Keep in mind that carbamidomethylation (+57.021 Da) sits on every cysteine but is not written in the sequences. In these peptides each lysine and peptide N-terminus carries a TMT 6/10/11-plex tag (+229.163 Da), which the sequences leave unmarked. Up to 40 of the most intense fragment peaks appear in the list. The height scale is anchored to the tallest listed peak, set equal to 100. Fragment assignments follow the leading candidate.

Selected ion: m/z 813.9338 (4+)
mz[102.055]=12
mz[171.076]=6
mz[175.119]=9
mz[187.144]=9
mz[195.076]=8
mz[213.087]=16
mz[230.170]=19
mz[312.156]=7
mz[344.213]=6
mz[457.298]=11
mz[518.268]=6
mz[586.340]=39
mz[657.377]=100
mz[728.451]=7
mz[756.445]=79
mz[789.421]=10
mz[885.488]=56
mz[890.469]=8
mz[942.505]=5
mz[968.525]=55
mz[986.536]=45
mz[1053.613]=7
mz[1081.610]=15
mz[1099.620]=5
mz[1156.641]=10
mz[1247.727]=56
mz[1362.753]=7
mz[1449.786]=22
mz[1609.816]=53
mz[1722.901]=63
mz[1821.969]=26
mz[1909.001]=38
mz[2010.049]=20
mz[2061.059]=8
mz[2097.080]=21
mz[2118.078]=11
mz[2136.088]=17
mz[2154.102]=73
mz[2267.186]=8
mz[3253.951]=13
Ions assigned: 175.12 is y(1) +R, 518.27 is y(4) +TQN, 789.42 is y(7) +GTL, 890.47 is y(8) +T, 1247.73 is y(9) +K, 1362.75 is y(10) +D, 1449.79 is y(11) +S, 1609.82 is y(12) +C, 1722.90 is y(13) +I, 1821.97 is y(14) +V, 1909.00 is y(15) +S, 2010.05 is y(16) +T, 2097.08 is y(17) +S, 2154.10 is y(18) +G, 2267.19 is y(19) +L, 344.21 is b(1) +N, 457.30 is b(2) +L, 586.34 is b(3) +E, 657.38 is b(4) +A, 756.45 is b(5) +V, 885.49 is b(6) +E, 986.54 is b(7) +T, 1099.62 is b(8) +L, 1156.64 is b(9) +G, 2136.09 is y(18)-18, 968.53 is b(7)-18, 1081.61 is b(8)-18, 728.45 is a(5), 102.06 is imm E, 230.17 is intact tag
Interpretation: NLEAVETLGSTSVICSDKTGTLTQNR
Match probability: 99%
PTMs: only the fixed ones
Molecular formula: C130[13C]8H236N36[15N]2O49S
Precursor error: -0.4 ppm
Explained intensity: 91%
Bond coverage: 21 of 25
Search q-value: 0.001
Protein match: Potassium-transporting ATPase alpha chain 1 (ATP4A, P20648)
Organism: Homo sapiens
Order not fixed by the main ion series: G20-L22, T23-N25

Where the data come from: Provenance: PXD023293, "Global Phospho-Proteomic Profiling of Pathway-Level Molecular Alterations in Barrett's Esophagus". This one is from Homo sapiens. The sample: material: esophageal biopsy; multiplexed: Barrett's esophagus, paired adjacent normal and non-Barrett's control biopsies. Digestion of the proteins employed trypsin. Data acquired on Q Exactive HF-X. These are deconvoluted peaks, so an ion of higher charge, the precursor included, can appear at its 1+ m/z.